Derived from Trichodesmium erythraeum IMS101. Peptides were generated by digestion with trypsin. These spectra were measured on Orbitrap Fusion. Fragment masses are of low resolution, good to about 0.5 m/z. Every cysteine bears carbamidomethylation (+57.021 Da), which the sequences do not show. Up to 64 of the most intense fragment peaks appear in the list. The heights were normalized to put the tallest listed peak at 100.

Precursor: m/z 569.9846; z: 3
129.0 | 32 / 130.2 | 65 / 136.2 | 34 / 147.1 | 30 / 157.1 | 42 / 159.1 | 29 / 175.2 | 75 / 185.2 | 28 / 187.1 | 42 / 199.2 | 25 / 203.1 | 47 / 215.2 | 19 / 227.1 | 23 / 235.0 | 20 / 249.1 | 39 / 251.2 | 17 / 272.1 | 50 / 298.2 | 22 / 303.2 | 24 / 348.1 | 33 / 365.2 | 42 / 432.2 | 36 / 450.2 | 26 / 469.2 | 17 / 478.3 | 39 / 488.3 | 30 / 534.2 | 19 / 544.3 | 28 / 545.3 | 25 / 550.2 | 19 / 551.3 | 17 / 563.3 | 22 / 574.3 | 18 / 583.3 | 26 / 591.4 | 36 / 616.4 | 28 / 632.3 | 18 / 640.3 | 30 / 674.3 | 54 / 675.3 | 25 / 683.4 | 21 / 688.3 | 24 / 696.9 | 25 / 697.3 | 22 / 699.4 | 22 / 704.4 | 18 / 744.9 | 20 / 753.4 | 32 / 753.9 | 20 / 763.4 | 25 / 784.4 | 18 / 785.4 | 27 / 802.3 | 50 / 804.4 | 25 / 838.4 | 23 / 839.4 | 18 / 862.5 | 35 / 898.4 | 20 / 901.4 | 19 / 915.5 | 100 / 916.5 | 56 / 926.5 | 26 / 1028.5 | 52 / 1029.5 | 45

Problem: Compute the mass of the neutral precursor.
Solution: Using (m/z − 1.00728) × 3, the mass is 1706.932 Da.

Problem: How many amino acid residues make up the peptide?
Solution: Residues: 15.

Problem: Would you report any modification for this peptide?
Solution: No modification to report.

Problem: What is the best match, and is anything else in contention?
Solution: TTLLNHILQNQEGVK, 99%

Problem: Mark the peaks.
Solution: 147.1 [y1]; 175.2 [a2]; 203.1 [b2]; 298.2 [b3-H2O]; 303.2 [y3]; 432.2 [y4]; 583.3 [y10^2]; 640.3 [y11^2]; 674.3 [y6]; 675.3 [y6 iso1]; 696.9 [y12^2]; 753.4 [y13^2]; 784.4 [y7-H2O]; 785.4 [y7-NH3]; 802.3 [y7]; 804.4 [y14^2]; 898.4 [y8-NH3]; 915.5 [y8]; 916.5 [y8 iso1]; 1028.5 [y9]

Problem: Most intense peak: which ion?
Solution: The ion y8 accounts for m/z 915.5: the last 8 residues (LQNQEGVK), charge 1+.